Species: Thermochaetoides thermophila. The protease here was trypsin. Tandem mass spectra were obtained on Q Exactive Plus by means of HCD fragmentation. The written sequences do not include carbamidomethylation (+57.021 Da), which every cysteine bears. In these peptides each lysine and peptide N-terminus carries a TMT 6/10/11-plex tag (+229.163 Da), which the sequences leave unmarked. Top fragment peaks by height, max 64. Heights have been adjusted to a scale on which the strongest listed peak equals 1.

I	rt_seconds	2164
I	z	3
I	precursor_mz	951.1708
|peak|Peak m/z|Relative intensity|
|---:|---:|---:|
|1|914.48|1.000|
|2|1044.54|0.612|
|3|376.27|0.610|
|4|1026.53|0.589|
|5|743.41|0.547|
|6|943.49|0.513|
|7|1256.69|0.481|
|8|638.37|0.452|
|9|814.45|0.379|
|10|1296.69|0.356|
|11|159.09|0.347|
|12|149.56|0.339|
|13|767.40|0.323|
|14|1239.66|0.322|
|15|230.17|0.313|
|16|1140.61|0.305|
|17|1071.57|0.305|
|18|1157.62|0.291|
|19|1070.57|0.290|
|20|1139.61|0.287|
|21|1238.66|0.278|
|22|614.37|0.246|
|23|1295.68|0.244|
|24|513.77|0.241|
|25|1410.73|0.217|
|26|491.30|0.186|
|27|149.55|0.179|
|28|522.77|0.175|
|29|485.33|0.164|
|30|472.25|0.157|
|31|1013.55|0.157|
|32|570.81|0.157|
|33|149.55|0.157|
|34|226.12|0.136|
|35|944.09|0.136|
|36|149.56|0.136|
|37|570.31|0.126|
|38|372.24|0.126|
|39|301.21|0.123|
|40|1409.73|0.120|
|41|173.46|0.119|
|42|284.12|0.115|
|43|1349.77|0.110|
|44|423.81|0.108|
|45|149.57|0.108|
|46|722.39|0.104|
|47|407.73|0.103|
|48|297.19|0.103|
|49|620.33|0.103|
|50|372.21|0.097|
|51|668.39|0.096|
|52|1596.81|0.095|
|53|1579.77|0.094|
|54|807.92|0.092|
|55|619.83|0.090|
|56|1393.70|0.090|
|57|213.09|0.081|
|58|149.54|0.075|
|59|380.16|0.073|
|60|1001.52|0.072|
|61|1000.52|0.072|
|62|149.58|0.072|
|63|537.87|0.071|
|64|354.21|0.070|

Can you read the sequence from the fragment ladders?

Precursor neutral mass is 2850.491 Da (m/z 951.1708, charge state 3+).

From the C-terminus, the y series, with water plus one proton (19.018) as its origin:
y1 376.27: +357.25 = K(+229.16)
y2 491.30: +115.03 = D
y3 638.37: +147.07 = F
y5 914.48: +276.11 = perhaps E + F (order unknown)
y6 1013.55: +99.07 = V
y7 1070.57: +57.02 = G
y9 1238.66: +168.09 = perhaps A + P (order unknown)
y10 1295.68: +57.02 = G
y11 1409.73: +114.05 = N
Delta mass, final y ion to intact peptide (MH+): 1441.77 = an unassigned stretch

From the N-terminus, the b series, with one proton (1.007) as its origin:
b1 301.21: +300.20 = A with the terminal +229.16
b2 372.24: +71.03 = A
b3 485.33: +113.09 = L/I
b4 614.37: +129.04 = E
b5 743.41: +129.04 = E
b6 814.45: +71.04 = A
b7 943.49: +129.04 = E
b8 1044.54: +101.05 = T
b9 1157.62: +113.08 = L/I
b10 1256.69: +99.07 = V

From b 1256.69, y 1409.73 and the neutral mass: 186.09 = W

What the steps support is AALEEAETLVWNG(168.09 Da)GV(276.11 Da)FDK; they leave the rest open. L is written for L/I.

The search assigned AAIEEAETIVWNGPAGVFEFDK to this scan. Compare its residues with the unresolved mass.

The gap of 168.09 is PA, calculated 168.090.
The gap of 276.11 is FE, calculated 276.111.
Calculated mass 2850.485 Da; observed 2850.491 Da.

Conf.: 0.99
What each peak is: 376.27 = y(1)+, 491.30 = y(2)+, 638.37 = y(3)+, 914.48 = y(5)+, 1013.55 = y(6)+, 1070.57 = y(7)+, 1238.66 = y(9)+, 619.83 = y(9)++, 1295.68 = y(10)+, 1409.73 = y(11)+, 301.21 = b(1)+, 372.24 = b(2)+, 485.33 = b(3)+, 614.37 = b(4)+, 743.41 = b(5)+, 814.45 = b(6)+, 943.49 = b(7)+, 1044.54 = b(8)+, 1157.62 = b(9)+, 1256.69 = b(10)+, 1026.53 = b(8)-H2O+, 1139.61 = b(9)-H2O+, 1596.81 = b(13)-NH3+, 226.12 = GPA internal, 159.09 = imm(W), 230.17 = intact tag, 620.33 = y(9)++ 13C, 1071.57 = y(7)+ 13C, 1140.61 = b(9)-H2O+ 13C, 1239.66 = y(9)+ 13C, 1296.69 = y(10)+ 13C